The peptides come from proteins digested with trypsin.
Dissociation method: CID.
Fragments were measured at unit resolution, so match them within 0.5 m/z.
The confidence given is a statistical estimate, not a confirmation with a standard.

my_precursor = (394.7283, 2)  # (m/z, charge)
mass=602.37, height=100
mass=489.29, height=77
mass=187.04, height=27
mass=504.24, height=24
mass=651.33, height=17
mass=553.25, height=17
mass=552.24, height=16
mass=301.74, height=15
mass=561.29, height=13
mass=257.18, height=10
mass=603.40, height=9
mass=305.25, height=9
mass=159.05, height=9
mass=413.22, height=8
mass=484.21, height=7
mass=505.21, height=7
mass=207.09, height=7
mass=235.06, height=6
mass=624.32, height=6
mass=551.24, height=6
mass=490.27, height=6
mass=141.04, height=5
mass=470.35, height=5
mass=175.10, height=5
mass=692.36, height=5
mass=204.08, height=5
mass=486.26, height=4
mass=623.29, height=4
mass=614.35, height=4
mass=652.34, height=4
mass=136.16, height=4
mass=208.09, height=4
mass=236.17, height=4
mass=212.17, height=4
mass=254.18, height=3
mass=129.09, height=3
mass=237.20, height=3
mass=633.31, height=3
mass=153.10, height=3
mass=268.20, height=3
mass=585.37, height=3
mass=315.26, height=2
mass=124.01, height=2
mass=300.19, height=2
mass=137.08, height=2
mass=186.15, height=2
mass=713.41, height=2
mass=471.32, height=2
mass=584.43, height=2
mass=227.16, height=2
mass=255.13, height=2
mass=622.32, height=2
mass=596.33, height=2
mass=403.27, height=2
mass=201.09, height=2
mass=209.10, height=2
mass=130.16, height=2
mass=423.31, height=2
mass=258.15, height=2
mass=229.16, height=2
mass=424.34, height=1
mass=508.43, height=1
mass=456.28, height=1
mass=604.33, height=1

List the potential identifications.
#1 GEIIATGK (probable, 95%)

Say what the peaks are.
y1-H2O+	129.09
a2+	159.05
b2+	187.04
y2+	204.08
b3+	300.19
y6++	301.74
y3+	305.25
b4+	413.22
b5+	484.21
y5+	489.29
y5+ 13C	490.27
y6+	602.37
y6+ 13C	603.40
a7+	614.35
b7-H2O+	624.32

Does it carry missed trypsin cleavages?
There are none.